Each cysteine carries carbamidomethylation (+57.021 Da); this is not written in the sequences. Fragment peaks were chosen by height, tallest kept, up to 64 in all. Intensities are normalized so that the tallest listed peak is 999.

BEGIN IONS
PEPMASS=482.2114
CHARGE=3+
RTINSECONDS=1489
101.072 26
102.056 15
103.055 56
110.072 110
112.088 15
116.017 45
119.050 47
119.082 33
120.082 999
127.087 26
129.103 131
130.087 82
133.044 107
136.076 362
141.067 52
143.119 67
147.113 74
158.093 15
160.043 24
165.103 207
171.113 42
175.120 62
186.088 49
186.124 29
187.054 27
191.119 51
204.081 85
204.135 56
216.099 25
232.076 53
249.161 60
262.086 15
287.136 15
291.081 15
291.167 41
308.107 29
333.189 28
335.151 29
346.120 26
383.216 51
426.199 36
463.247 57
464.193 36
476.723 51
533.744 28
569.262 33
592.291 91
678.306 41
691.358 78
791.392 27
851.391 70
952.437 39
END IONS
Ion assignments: imm. F = 120.082; y1-H2O = 129.103; imm. C(cam) = 133.044; y4 = 592.291; int CA-CO = 204.081; y1-NH3 = 130.087; y5 = 691.358; y1 = 147.113; y6 = 851.391; y3 = 463.247; int CA = 232.076; y7++ = 476.723; int AN = 186.088; y7 = 952.437; y6++ = 426.199; y9++ = 569.262; b2 = 308.107; y8++ = 533.744; int CAN = 346.120; int NT = 216.099; int AN-CO = 158.093; imm. E = 102.056; imm. R-NH3 = 112.088; int ANT = 287.136; int TC = 262.086
Peptide: FCANTCVECRK, probability 99%
Chemical formula: C57H93N19O19S3
Calculated mass: 1443.6057 Da
Mass error: +4.6 ppm
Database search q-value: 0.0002
Protein's organism: Equus caballus
Observed mass: 1443.612 Da
Residues whose order the peaks leave open: F1-C2, C9-R10

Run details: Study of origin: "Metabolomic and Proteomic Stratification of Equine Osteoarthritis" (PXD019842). The sample was obtained from Equus caballus. Recorded for this sample: material: synovial fluid; extract: ProteoMiner depleted. Cleaved with trypsin. The spectra were recorded on Q Exactive.